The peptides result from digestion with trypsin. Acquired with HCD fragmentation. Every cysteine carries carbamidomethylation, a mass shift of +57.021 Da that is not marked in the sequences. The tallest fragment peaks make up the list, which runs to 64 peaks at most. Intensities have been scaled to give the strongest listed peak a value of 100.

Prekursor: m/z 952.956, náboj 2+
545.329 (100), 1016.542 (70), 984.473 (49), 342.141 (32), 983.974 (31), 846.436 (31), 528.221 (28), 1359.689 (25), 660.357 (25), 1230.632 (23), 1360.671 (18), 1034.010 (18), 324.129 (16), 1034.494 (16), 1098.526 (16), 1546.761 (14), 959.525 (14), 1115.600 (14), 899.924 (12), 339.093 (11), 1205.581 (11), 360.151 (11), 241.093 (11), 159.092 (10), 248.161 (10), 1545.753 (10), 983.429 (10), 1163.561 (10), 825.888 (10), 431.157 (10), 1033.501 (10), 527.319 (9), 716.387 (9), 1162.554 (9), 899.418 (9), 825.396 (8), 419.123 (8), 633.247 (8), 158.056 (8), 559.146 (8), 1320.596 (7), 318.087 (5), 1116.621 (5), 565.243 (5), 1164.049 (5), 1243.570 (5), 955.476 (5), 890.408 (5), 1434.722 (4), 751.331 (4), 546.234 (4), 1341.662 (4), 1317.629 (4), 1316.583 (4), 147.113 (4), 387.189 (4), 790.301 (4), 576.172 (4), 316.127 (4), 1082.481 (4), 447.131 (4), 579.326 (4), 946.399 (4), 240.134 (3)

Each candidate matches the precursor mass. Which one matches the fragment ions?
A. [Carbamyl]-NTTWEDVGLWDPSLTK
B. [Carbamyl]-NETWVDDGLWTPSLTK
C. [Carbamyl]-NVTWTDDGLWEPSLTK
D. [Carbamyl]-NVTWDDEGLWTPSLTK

Candidate A. Looking at matched b and y ions, we get 16 for A, 4 for B, 4 for C and 4 for D.

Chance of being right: 99%
Ion assignments: 545.33 = y5, 1016.54 = y9, 342.14 = b3-H2O, 846.44 = y7, 528.22 = b4-H2O, 1359.69 = y12, 660.36 = y6, 1230.63 = y11, 1546.76 = y13 isotope, 959.53 = y8, 1115.60 = y10, 360.15 = b3, 241.09 = b2-H2O, 159.09 = imm. W, 248.16 = y2, 1545.75 = y13, 431.16 = int. WED, 527.32 = y5-H2O, 158.06 = b1, 546.23 = b4, 1341.66 = y12-H2O, 147.11 = y1, 790.30 = b6, 316.13 = int. WE, 946.40 = b8